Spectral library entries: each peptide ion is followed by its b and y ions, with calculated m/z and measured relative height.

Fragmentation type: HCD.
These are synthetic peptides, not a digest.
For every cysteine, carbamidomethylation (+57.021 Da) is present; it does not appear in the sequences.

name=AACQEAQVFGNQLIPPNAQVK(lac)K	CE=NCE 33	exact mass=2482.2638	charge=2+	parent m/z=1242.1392
mz	relative abundance	Annotation
143.081	1	b2
147.113	1	y1
347.229	3	y2
446.297	3	y3
574.356	1	y4
645.393	3	y5
759.436	2	y6
856.489	5	y7
953.541	100	y8
1062.467	2	b10
1066.625	4	y9
1179.710	1	y10
1478.833	2	y13
1625.901	2	y14

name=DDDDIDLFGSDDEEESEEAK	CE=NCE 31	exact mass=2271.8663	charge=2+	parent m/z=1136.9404
mz	relative abundance	Annotation
147.113	11	y1
218.150	6	y2
231.061	30	b2
346.088	35	b3
347.193	11	y3
461.115	98	b4
476.235	4	y4
563.267	26	y5
574.199	31	b5
634.244	14	y11 2+
689.226	43	b6
692.310	15	y6
736.289	1	y13 2+
792.831	2	y14 2+
802.310	31	b7
821.352	9	y7
949.379	5	b8
950.395	19	y8
1006.400	1	b9
1065.422	7	y9
1093.432	1	b10
1180.449	10	y10
1267.481	19	y11
1324.502	100	y12
1471.571	39	y13
1584.655	7	y14
1699.682	8	y15

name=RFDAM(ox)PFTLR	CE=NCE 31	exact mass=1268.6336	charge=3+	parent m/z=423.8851
mz	relative abundance	Annotation
175.119	19	y1
195.129	1	y3 2+
210.106	1	b3 2+
245.624	2	b4 2+
268.663	1	y4 2+
288.203	5	y2
304.177	3	b2
317.190	15	y5 2+
319.142	5	b5 2+
389.251	28	y3
390.707	1	y6 2+
419.204	43	b3
490.241	100	b4
491.726	1	b8 2+
536.319	18	y4
548.268	1	b9 2+
633.372	89	y5
637.276	23	b5
780.407	1	y6
851.444	1	y7
881.397	1	b7

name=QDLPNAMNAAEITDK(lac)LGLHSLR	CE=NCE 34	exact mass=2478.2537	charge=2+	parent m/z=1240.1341
mz	relative abundance	Annotation
175.119	69	y1
288.203	24	y2
375.235	64	y3
512.294	81	y4
625.378	24	y5
682.399	100	y6
795.484	53	y7
995.600	99	y8
1110.627	21	y9
1211.674	96	y10
1324.758	68	y11
1453.801	51	y12
1524.838	67	y13
1595.875	24	y14
1709.918	26	y15

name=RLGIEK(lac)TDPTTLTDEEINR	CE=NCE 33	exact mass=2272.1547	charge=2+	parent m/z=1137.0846
mz	relative abundance	Annotation
175.119	9	y1
289.162	2	y2
402.246	6	y3
531.289	7	y4
569.341	8	b5
660.331	28	y5
769.457	2	b6
775.358	2	y6
871.944	1	b15 2+
985.531	100	b8
1183.632	2	b10
1284.679	2	b11
1288.638	78	y11
1397.763	2	b12
1403.665	2	y12
1613.838	11	b14
1704.829	3	y14
1871.923	3	b16

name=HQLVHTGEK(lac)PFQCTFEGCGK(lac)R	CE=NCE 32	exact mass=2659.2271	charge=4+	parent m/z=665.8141
mz	relative abundance	Annotation
175.119	69	y1
198.101	1	y4 3+
260.122	2	y6 3+
266.125	17	b2
296.647	3	y4 2+
308.172	9	b5 2+
368.193	4	b9 3+
375.235	18	y2
379.209	4	b3
389.679	3	y6 2+
400.544	13	b10 3+
432.257	46	y3
449.567	15	b11 3+
451.728	9	b8 2+
492.253	15	b12 3+
551.786	92	b9 2+
579.279	5	b14 3+
600.312	22	b10 2+
615.336	16	b5
628.302	10	b15 3+
649.309	18	y5
673.846	33	b11 2+
690.323	14	b17 3+
737.875	12	b12 2+
817.891	12	b13 2+
925.420	3	y7
944.422	11	y14 2+
972.933	100	y15 2+
1143.507	2	b19 2+
1474.744	1	b12

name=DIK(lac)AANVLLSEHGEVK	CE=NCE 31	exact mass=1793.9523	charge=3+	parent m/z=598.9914
mz	relative abundance	Annotation
147.113	30	y1
229.118	41	b2
246.181	48	y2
285.156	25	y5 2+
286.158	5	b5 2+
349.677	3	y6 2+
375.224	4	y3
392.714	4	b7 2+
393.193	5	y7 2+
429.234	49	b3
432.245	18	y4
449.256	1	b8 2+
449.735	9	y8 2+
500.271	10	b4
506.277	8	y9 2+
555.811	4	y10 2+
569.304	40	y5
571.309	10	b5
612.833	21	y11 2+
613.835	1	b11 2+
648.351	19	y12 2+
683.870	21	y13 2+
685.352	15	b6
698.347	14	y6
783.928	32	y14 2+
784.420	47	b7
785.379	100	y7
840.470	1	y15 2+
897.504	1	b8
898.463	98	y8
1011.547	68	y9
1110.615	16	y10
1224.658	9	y11
1226.663	1	b11
1295.695	13	y12
1366.733	2	y13

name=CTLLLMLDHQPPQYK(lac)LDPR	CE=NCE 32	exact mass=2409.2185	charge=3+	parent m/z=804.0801
mz	relative abundance	Annotation
175.119	35	y1
272.172	100	y2
375.170	3	b3
387.199	3	y3
732.378	2	b6
905.451	6	y14 2+
960.489	1	b8
961.993	5	y15 2+
1075.077	2	y17 2+
1088.573	5	y8
1118.561	3	b18 2+
1125.601	4	y18 2+
1185.626	22	y9
1225.607	16	b10
1313.685	4	y10
1322.660	2	b11
1565.771	1	y12
1710.834	1	b14

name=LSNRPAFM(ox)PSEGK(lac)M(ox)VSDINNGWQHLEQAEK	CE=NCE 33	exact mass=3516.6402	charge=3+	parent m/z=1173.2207
mz	relative abundance	Annotation
147.113	33	y1
276.155	20	y2
347.193	37	y3
471.267	57	b4
475.251	31	y4
604.294	42	y5
639.357	23	b6
717.378	31	y6
752.367	36	b13 2+
783.887	29	y13 2+
786.426	47	b7
825.884	14	b14 2+
854.437	78	y7
933.461	100	b8
934.450	52	y16 2+
982.495	22	y8
1225.596	31	y10
1246.589	18	b11
1293.100	17	y22 2+
1303.610	13	b12
1339.639	22	y11
1453.682	41	y12
1503.726	18	b13
1650.761	15	b14
1681.793	18	y14
1768.825	25	y15

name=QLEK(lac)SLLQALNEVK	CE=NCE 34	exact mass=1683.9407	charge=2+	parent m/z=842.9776
mz	relative abundance	Annotation
147.113	31	y1
242.150	55	b2
246.181	37	y2
371.193	45	b3
375.224	11	y3
489.267	58	y4
571.309	9	b4
602.351	33	y5
658.341	4	b5
673.388	56	y6
771.425	6	b6
801.446	48	y7
884.509	4	b7
914.531	81	y8
1012.567	4	b8
1027.615	48	y9
1114.647	100	y10
1314.763	34	y11
1443.805	32	y12

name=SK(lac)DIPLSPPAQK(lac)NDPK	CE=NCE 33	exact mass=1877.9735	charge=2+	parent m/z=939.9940
mz	relative abundance	Annotation
147.113	11	y1
244.166	19	y2
288.155	34	b2
403.182	100	b3
516.266	10	b4
969.500	9	y8
1066.553	56	y9
1153.585	16	y10
1363.722	46	y12